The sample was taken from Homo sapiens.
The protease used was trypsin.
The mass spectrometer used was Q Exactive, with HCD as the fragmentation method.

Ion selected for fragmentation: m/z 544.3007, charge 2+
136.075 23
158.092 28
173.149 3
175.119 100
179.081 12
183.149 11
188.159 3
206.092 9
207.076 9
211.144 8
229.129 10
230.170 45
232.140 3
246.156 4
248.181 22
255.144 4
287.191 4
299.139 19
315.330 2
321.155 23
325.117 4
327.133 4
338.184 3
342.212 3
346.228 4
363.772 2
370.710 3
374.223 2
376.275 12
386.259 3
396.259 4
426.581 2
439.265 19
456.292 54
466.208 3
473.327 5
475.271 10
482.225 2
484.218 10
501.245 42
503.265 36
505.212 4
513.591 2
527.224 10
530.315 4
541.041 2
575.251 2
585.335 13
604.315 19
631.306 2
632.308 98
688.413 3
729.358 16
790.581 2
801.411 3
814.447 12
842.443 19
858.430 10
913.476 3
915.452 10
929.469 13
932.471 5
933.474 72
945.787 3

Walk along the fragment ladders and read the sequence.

A neutral mass of 1086.587 Da follows from the precursor at m/z 544.3007 with charge 2+.

y series, C-terminal residue first, counted from water plus a proton (19.018):
y1 175.119: +156.101 = R
y2 246.156: +71.037 = A
y4 456.292: +210.136 = possibly L/I + P
y5 585.335: +129.043 = E
y7 801.411: +216.076 = possibly D + T, or E + S
Step from the final y ion to the whole peptide (MH+): 286.18 = G with the terminal +229.16

b ions, from the N-terminus, starting at a proton (1.007):
b1 287.191: +286.184 = G with the terminal +229.16
b2 374.223: +87.032 = S
b3 503.265: +129.042 = E
b4 632.308: +129.043 = E
b5 729.358: +97.050 = P
b6 842.443: +113.085 = L/I
b7 913.476: +71.033 = A
How far from the last b ion to MH+ minus water? 156.11 = R

Answer: the peptide is [+229.1629]-GSEEPLAR, with calculated mass 1086.587 Da. Caveat: nothing in these steps tells L from I.

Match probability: 99%
Peak identities: {"y1-17": 158.092, "y1": 175.119, "int. PL-28": 183.149, "int. PL": 211.144, "y2-17": 229.129, "cleaved tag": 230.170, "y2": 246.156, "b1": 287.191, "y3-17": 342.212, "a2": 346.228, "b2": 374.223, "y4-17": 439.265, "y4": 456.292, "a3": 475.271, "b3": 503.265, "y5": 585.335, "a4": 604.315, "b4": 632.308, "b5": 729.358, "y7": 801.411, "a6": 814.447, "b6": 842.443, "b7": 913.476}